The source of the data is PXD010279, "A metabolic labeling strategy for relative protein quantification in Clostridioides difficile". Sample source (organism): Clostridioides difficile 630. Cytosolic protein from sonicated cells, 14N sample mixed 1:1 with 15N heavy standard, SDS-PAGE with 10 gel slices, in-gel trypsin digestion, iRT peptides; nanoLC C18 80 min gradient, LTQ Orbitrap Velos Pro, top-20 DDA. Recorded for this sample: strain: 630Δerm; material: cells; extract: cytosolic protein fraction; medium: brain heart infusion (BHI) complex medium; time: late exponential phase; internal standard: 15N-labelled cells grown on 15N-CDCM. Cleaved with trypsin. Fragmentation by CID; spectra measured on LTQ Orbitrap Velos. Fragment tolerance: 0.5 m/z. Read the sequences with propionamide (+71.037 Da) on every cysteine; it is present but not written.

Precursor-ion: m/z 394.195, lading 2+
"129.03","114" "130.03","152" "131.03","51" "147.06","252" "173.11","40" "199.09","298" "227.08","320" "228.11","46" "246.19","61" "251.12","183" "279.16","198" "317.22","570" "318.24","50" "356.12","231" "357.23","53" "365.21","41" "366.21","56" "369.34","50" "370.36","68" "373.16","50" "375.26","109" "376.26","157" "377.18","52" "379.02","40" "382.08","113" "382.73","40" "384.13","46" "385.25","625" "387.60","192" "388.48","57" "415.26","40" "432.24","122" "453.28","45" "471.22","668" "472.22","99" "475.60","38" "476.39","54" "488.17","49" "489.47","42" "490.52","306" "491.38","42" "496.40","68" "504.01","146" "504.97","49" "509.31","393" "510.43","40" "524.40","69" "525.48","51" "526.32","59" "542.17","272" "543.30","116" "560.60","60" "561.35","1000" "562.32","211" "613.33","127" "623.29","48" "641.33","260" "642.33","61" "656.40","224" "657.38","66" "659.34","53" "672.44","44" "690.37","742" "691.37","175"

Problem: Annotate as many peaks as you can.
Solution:
147.06 y1
246.19 y2
317.22 y3
432.24 y4
561.35 y5
690.37 y6
227.08 b2
356.12 b3
471.22 b4
542.17 b5
641.33 b6
129.03 y1-H2O
130.03 y1-NH3
415.26 y4-NH3
623.29 b6-H2O
199.09 a2
613.33 a6
385.25 precursor-H2O 2+
357.23 b3 isotope
472.22 b4 isotope
562.32 y5 isotope
642.33 b6 isotope
691.37 y6 isotope

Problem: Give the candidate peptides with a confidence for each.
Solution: PEEDAVK
Probability: 0.99

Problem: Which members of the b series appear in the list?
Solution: b2, b3, b4, b5 and b6.